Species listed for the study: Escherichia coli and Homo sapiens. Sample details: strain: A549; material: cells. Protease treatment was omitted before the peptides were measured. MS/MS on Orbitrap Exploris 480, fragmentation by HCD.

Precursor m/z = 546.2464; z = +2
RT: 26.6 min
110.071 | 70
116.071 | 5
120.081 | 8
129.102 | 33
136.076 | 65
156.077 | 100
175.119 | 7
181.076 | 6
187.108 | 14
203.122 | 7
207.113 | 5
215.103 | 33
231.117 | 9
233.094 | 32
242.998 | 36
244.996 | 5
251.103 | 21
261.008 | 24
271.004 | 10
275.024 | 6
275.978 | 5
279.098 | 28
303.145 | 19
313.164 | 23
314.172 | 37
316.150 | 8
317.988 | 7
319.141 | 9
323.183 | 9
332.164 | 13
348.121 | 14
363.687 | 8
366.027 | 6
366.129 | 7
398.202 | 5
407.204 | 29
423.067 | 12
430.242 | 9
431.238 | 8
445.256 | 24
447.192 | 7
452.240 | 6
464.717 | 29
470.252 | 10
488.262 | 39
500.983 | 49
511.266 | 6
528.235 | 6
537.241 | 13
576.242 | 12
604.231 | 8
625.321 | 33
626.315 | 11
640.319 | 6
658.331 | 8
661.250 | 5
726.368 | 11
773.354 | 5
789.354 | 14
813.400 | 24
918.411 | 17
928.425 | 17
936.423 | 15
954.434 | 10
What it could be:
1. YDSTHGKFH	0.99
Chemical formula: C49H66N14O15 | Theoretical neutral mass: 1090.4832 Da | Intensity explained: 58% | Bond coverage: 8 of 8 | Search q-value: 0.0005 | Organism: Homo sapiens | Order not shown by the fragments: none
Marked peaks:
156.08 y1+
303.15 y2+
431.24 y3+
488.26 y4+
625.32 y5+
313.16 y5++
726.37 y6+
363.69 y6++
813.40 y7+
407.20 y7++
928.43 y8+
464.72 y8++
279.10 b2+
366.13 b3+
604.23 b5+
789.35 b7+
936.42 b8+
470.25 y4-H2O+
398.20 y7-H2O++
348.12 b3-H2O+
918.41 b8-H2O+
251.10 a2+
576.24 a5+
537.24 parent-H2O++
323.18 int HGK
110.07 imm H
120.08 imm F
136.08 imm Y